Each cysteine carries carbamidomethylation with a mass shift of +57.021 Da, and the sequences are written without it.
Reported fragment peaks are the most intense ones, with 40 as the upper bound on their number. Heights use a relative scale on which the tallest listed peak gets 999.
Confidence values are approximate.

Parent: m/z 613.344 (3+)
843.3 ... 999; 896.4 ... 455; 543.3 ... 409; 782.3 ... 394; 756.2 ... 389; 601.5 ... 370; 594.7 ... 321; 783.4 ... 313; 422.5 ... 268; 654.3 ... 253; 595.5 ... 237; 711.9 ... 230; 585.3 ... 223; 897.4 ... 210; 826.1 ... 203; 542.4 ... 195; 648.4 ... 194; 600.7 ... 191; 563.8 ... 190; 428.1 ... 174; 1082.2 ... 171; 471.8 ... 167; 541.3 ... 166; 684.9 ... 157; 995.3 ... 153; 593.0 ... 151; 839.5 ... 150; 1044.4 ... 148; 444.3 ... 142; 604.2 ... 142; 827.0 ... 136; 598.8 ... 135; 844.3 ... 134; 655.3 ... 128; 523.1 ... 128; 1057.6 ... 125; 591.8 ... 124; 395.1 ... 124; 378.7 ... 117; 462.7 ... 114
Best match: SRALIIGAGGVSNVVCHK, near certain
Formula: C78H136N26O23S
Matched intensity: 56%
Observed mass: 1837.010 Da
Explained peaks: {"444.3": "y3", "543.3": "y4", "756.2": "y6", "378.7": "y6++", "843.3": "y7", "471.8": "y8++", "593.0": "y12++", "428.1": "b4", "541.3": "b5", "654.3": "b6", "782.3": "b8", "839.5": "b9", "896.4": "b10", "995.3": "b11", "598.8": "b13++", "648.4": "b14++", "523.1": "b5-H2O", "655.3": "b6 isotope", "844.3": "y7 isotope", "897.4": "b10 isotope"}

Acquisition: The sample originates from Trichococcus patagoniensis. Conditions of this sample: strain: DSM 18806T; material: cells; treatment: growth at 30 °C; extract: French press lysate, in-gel tryptic digest; fraction: gel slice b. Proteins were digested with trypsin. Spectra from LTQ Orbitrap, fragmentation method CID. Fragment masses are of low resolution, good to about 0.5 m/z.